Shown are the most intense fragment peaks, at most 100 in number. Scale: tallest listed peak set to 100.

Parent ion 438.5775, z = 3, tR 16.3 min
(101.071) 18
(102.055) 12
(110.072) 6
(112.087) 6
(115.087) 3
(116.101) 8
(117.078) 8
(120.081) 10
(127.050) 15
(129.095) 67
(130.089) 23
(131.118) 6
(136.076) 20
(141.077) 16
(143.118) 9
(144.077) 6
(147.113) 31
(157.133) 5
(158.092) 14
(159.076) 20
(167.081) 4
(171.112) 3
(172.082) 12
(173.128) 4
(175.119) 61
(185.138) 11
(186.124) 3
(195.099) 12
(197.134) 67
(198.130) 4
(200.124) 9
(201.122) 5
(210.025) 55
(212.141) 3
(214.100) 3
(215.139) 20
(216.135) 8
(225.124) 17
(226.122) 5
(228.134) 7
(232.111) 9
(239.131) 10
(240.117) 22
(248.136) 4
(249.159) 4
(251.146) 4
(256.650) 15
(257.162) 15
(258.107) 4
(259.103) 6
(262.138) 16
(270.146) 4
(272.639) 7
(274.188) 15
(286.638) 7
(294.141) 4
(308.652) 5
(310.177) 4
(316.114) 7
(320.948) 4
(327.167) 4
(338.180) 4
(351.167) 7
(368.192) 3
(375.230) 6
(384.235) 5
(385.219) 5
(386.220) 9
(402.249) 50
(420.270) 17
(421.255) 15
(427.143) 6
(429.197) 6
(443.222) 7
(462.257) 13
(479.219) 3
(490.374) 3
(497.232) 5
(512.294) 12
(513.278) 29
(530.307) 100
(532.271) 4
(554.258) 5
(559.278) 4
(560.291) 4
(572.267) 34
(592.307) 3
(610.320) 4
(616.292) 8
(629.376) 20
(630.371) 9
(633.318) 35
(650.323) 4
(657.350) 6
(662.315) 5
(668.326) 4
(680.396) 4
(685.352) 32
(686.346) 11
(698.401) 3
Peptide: [Carbamidomethyl]-KQEELVQQVR (0.75) / K[Carbamidomethyl]QEELVQQVR (0.05)
These differ only in where the modification sits.
Species: Homo sapiens | Measured neutral mass: 1312.711 Da
Labelled peaks (first sequence):
mz,ion
175.119,y1
274.188,y2
402.249,y3
530.307,y4
629.376,y5
186.124,b1
443.222,b3
572.267,b4
286.638,b4(2+)
685.352,b5
158.092,y1-17
257.162,y2-17
384.235,y3-18
385.219,y3-17
512.294,y4-18
513.278,y4-17
554.258,b4-18
668.326,b5-17
101.071,immonium Q
102.055,immonium E
112.087,immonium R-17

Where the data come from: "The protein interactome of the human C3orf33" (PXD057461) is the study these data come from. The biological source of the sample is Homo sapiens. Sample conditions: strain: U2OS; material: cells; genotype: stable expression of 3xFlag-tagged C3orf33; treatment: anti-Flag affinity purification; medium: DMEM high glucose with 10% FBS; extract: anti-Flag bead eluate (3xFlag peptide competition). For digestion, trypsin was used. What were the spectra measured on? Q Exactive.